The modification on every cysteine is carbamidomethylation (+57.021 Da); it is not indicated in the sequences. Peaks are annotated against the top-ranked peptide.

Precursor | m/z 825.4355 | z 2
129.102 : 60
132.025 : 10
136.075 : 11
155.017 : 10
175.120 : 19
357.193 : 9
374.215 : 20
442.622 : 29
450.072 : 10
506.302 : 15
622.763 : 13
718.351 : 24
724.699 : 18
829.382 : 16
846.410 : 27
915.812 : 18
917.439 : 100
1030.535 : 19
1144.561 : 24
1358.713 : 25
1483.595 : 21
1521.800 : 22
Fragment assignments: y1 +R at 175.120, y3 +QA at 374.215, y7 at 718.351, y8 +Q at 846.410, y9 +A at 917.439, y10 +L at 1030.535, y11 +N at 1144.561, y13 +TL at 1358.713, b4 at 506.302, y3-NH3 at 357.193, y8-NH3 at 829.382, immonium Y at 136.075
Proposed peptide: KYTLNLAQSAADQAR
Reliability: near certain
Precursor mass error: +1.9 ppm
Share of listed intensity explained: 60%
Cleavages seen: 8 of 14
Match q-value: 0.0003
Source protein: Outer membrane efflux protein (HMPREF9195_01034, A0AA87TF86)
Order taken from the database: K1-Y2, T3-L4, S9-D12, Q13-A14

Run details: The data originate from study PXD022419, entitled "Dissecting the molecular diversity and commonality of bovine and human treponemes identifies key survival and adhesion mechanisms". Recorded for this sample: material: cell pellet. Proteolytic enzyme: trypsin. Which instrument? Q Exactive.